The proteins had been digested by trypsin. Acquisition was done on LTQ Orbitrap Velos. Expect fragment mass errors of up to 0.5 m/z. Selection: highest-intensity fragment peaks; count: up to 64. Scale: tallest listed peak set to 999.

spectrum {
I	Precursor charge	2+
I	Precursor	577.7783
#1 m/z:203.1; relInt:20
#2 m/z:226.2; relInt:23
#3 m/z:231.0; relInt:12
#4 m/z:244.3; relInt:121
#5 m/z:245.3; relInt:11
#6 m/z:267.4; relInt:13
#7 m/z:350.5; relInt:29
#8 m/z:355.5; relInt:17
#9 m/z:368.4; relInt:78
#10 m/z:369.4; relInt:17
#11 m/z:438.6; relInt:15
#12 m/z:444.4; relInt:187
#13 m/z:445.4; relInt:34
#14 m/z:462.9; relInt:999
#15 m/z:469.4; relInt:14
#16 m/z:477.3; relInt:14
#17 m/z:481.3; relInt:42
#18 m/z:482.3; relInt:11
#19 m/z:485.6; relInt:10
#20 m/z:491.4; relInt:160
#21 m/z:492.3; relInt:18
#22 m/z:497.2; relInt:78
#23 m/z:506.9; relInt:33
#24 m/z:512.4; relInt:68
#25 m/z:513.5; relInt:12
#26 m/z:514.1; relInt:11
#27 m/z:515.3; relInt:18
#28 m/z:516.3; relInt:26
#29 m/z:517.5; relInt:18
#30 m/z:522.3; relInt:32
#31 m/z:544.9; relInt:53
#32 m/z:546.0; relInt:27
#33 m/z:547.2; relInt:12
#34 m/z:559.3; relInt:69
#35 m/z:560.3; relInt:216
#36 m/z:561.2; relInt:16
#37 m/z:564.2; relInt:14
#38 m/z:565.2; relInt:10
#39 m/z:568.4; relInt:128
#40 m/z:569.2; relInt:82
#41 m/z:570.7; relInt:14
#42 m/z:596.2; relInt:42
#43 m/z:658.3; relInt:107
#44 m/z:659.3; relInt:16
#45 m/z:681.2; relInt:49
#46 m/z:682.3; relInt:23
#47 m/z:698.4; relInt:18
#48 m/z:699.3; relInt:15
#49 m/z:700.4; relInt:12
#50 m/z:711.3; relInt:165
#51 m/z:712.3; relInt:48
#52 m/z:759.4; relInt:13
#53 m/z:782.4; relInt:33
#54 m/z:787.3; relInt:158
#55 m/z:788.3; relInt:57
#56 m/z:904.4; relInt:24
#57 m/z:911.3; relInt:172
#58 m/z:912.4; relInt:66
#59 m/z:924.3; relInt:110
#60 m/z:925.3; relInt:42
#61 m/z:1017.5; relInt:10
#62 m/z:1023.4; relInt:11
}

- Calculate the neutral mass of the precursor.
  M = (m/z − 1.00728) × 2 = 1153.542 Da.

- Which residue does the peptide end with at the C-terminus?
  Lysine [K].

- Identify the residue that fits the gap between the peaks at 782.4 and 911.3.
  The observed gap, 128.9, agrees with the residue mass of glutamate (E), 129.0.

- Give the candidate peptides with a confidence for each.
  MVHEVDAEPK [99%]

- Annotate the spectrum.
  203.1  a2
226.2  y2-H2O
244.3  y2
444.4  y4
445.4  y4 iso1
462.9  y8^2
497.2  b4
512.4  y9^2
559.3  y5
596.2  b5
658.3  y6
659.3  y6 iso1
711.3  b6
712.3  b6 iso1
782.4  b7
787.3  y7
788.3  y7 iso1
911.3  b8
912.4  b8 iso1
924.3  y8
925.3  y8 iso1

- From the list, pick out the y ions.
  y2, y4, y5, y6, y7, y8 and y9.

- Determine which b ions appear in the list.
  b4, b5, b6, b7 and b8.

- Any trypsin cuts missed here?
  None.

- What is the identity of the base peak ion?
  The signal at m/z 462.9 corresponds to y8^2, namely the last 8 residues (HEVDAEPK), charge 2+.